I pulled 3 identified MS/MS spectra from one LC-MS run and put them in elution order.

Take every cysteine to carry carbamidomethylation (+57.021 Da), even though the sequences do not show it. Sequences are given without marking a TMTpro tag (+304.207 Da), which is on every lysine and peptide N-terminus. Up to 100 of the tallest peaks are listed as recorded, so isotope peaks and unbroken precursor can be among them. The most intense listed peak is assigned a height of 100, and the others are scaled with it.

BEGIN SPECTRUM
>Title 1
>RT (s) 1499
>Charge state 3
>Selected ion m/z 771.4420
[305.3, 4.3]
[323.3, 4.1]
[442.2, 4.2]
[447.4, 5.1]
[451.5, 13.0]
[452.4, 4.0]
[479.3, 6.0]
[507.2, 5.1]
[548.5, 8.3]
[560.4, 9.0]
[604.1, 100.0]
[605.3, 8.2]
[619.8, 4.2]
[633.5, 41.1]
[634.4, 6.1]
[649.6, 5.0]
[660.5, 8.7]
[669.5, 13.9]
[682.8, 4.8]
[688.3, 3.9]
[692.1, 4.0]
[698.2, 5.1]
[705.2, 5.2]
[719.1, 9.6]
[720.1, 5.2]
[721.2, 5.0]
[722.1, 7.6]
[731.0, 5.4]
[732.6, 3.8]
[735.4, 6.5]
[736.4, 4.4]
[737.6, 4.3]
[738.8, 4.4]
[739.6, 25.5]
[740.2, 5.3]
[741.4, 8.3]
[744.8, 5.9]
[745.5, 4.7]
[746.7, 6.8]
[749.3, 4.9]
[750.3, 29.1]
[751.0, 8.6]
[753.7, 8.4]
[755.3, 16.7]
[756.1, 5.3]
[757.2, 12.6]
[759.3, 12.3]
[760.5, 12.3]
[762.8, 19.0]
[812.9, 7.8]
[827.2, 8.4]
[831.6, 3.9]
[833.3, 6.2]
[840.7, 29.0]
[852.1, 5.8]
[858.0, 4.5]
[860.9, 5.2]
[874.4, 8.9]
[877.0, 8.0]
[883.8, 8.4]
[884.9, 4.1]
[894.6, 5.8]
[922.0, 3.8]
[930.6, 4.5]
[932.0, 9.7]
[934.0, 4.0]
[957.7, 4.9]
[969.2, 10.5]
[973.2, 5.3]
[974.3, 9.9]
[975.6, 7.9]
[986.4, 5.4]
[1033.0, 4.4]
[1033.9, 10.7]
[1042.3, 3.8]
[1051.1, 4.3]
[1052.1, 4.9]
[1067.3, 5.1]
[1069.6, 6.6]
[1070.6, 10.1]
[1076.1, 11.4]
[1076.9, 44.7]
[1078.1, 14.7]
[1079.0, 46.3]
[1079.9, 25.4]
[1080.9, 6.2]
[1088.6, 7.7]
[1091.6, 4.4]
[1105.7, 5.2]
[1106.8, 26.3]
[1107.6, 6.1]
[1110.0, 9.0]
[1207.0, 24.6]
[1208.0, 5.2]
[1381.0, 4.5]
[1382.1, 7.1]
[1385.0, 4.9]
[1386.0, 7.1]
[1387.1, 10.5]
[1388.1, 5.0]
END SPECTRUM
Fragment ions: b2 (447.4), y1 (451.5), y1 iso1 (452.4), y11³⁺ or y5²⁺ (604.1), b4 (633.5), b4 iso1 (634.4), y6²⁺ (669.5), y10²⁺ (840.7), y2 (883.8), y2 iso1 (884.9), y13²⁺ (969.2), b9 (1106.8), b9 iso1 (1107.6), y4 (1110.0), y5 (1207.0), y5 iso1 (1208.0)
Sequence: AAGEPGTSMPPEKK
Conf.: secure, 98%
Other contenders: none
Calculated monoisotopic mass: 2311.3028 Da
Explained intensity: 30%
Cleavages seen: 8 of 13
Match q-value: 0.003
Measured neutral mass: 2311.304 Da

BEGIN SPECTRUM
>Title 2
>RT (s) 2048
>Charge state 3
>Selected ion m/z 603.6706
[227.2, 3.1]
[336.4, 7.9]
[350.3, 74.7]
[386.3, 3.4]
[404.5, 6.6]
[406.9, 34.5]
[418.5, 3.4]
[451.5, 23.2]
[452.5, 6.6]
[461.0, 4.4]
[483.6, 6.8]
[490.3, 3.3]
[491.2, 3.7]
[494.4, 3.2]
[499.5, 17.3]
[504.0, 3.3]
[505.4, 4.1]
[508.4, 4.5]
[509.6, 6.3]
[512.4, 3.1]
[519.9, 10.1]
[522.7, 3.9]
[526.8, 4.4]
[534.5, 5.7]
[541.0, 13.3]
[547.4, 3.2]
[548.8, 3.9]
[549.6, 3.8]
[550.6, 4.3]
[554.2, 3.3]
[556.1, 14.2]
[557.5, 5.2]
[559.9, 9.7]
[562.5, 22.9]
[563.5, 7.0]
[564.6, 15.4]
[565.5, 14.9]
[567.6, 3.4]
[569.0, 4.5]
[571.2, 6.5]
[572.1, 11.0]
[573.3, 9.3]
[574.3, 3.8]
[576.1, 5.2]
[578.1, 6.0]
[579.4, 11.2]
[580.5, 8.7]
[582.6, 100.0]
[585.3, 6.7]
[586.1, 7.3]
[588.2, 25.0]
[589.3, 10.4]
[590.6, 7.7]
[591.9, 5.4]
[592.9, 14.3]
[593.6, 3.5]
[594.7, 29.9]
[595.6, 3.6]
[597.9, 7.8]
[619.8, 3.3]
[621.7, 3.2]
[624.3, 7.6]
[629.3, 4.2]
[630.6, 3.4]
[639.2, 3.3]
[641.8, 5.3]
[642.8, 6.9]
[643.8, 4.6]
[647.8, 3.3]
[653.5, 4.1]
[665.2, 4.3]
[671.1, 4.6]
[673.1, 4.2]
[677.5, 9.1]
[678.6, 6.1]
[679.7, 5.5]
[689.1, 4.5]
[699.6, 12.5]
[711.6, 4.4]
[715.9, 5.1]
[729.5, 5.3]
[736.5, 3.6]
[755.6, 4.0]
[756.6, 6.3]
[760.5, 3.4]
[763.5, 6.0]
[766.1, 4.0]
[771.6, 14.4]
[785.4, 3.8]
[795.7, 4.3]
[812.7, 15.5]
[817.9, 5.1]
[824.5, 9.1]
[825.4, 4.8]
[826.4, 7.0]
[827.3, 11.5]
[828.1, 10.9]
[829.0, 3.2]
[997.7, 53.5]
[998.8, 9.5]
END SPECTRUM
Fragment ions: b4²⁺ (350.3), b5²⁺ (406.9), y9²⁺ (499.5), b7²⁺ (519.9), a3 (534.5), y10²⁺ (556.1), b3 (562.5), b3 iso1 (563.5), b4 (699.6), y7 (771.6), b5 (812.7), y9 (997.7), y9 iso1 (998.8)
Sequence: TGVHLPEPNLNSAR
Conf.: probable, 85%
Other contenders: another sequence or form - outside chance, 15%
Calculated monoisotopic mass: 1807.9865 Da
Explained intensity: 31%
Cleavages seen: 4 of 13
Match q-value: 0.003
Measured neutral mass: 1807.990 Da

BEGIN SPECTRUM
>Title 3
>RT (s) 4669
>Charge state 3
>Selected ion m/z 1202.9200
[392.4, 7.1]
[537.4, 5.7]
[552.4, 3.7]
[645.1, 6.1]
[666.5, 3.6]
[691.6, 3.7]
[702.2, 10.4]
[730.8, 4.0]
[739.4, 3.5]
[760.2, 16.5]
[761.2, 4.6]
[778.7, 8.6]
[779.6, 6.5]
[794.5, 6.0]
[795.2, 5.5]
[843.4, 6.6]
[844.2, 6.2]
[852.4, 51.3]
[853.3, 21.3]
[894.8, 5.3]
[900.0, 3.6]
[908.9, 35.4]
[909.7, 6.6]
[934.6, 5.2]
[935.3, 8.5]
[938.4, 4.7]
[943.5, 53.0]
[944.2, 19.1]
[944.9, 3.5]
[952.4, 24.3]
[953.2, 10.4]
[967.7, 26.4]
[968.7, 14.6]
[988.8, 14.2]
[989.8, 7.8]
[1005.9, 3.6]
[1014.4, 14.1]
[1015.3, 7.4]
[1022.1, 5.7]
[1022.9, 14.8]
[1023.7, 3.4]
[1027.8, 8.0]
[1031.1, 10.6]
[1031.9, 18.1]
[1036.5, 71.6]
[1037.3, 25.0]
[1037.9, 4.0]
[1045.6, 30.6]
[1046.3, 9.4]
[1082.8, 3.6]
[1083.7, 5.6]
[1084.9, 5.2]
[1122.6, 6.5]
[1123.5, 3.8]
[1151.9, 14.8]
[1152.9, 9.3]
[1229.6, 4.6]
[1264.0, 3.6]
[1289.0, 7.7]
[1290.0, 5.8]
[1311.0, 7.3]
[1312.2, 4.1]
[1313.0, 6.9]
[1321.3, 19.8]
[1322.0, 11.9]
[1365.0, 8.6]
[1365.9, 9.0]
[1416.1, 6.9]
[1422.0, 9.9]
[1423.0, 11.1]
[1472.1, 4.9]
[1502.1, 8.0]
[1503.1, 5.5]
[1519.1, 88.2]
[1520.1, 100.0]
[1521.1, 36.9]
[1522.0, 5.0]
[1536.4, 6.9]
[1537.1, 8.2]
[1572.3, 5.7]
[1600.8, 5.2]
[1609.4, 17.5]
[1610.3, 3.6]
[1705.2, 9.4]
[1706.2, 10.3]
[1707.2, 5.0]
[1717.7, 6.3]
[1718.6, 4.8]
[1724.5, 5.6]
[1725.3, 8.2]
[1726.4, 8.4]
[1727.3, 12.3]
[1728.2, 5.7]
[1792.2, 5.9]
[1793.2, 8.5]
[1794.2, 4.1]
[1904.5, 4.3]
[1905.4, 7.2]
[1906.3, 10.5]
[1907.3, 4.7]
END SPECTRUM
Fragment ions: b1 (392.4), y4 (537.4), b9²⁺ (645.1), y5 (666.5), b4 (691.6), b10²⁺ (702.2), b11²⁺ (730.8), y14²⁺ (760.2), b5 (778.7), b13²⁺ (852.4), b14²⁺ (908.9), y25³⁺ or y17-H2O²⁺ (944.2), b15²⁺ (952.4), y17²⁺ (953.2), y8 (967.7), y8 iso1 (968.7), b7 (988.8), b7 iso1 (989.8), y9 (1082.8), b8 (1151.9), b8 iso1 (1152.9), b9 (1289.0), b9 iso1 (1290.0), y12 (1365.0), y12 iso1 (1365.9), y13 (1422.0), y14 (1519.1), y14 iso1 (1520.1), y15 (1705.2), y15 iso1 (1706.2)
Sequence: SPTTSPIYHNGQDLSWPGPANDSTLEAQYR
Conf.: secure, 99%
Other contenders: none
Calculated monoisotopic mass: 3605.7347 Da
Explained intensity: 44%
Cleavages seen: 18 of 29
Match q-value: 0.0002
Measured neutral mass: 3605.738 Da

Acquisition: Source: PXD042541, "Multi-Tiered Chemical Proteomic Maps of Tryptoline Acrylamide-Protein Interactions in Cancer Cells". The biological source of the sample is Homo sapiens. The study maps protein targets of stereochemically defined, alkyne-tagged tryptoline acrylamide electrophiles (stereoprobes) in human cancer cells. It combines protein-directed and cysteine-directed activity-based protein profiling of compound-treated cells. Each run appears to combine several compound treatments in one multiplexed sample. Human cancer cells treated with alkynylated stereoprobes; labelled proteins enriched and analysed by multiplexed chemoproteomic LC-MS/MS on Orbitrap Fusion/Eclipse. Recorded for this sample: strain: Ramos; material: cells. Proteins were proteolysed with trypsin. Fragmented by CID. Fragment m/z values are accurate only to about 0.5.